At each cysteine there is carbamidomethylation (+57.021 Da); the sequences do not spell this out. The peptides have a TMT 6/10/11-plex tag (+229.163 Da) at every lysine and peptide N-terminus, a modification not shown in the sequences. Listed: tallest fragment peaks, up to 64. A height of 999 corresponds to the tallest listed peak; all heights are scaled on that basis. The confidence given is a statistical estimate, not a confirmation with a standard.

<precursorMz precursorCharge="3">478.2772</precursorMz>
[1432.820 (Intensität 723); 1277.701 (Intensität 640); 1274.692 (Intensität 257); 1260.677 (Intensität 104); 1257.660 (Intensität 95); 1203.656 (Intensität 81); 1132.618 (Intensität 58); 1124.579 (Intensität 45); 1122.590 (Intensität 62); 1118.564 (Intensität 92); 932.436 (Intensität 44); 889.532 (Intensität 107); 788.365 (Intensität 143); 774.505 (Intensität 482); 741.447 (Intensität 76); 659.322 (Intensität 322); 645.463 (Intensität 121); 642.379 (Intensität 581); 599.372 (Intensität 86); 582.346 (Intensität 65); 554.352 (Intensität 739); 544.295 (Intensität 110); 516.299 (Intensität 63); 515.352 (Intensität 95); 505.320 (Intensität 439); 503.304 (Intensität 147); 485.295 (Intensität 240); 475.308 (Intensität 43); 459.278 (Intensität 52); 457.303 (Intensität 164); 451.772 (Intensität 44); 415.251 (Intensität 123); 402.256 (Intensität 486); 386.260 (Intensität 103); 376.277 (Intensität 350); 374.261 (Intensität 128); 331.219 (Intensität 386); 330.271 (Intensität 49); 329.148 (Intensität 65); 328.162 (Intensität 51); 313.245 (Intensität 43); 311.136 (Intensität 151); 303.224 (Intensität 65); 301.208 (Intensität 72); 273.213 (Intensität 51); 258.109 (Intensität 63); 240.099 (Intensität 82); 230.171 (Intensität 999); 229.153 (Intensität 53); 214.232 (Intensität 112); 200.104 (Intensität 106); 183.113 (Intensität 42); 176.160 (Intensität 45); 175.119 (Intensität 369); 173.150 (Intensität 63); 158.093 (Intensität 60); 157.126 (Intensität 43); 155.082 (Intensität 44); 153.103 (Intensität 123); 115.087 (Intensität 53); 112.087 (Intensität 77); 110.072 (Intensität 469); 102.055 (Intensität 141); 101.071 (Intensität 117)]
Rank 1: ANEDELKR - 99%
Modifications: only the fixed ones
Monoisotopic mass: 1431.8087 Da
Error: +0.7 ppm
Share of listed intensity explained: 36%
Measured neutral mass: 1431.810 Da
Order taken from the database: L6-K7
Ion assignments: 175.119 y1+, 645.463 y3+, 774.505 y4+, 889.532 y5+, 1132.618 y7+, 301.208 b1+, 415.251 b2+, 544.295 b3+, 659.322 b4+, 788.365 b5+, 158.093 y1-NH3+, 515.352 y2-NH3+, 273.213 a1+, 516.299 a3+, 1432.820 p+, 102.055 imm(E), 112.087 imm(R-NH3), 230.171 tag ion

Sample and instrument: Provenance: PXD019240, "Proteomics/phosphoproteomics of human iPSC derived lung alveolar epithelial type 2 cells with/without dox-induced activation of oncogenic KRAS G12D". Species sampled: Homo sapiens. Proteolysis was carried out with trypsin. The instrument used was Q Exactive HF-X. Fragment m/z values are singly charged equivalents where a charge could be assigned, and as recorded otherwise.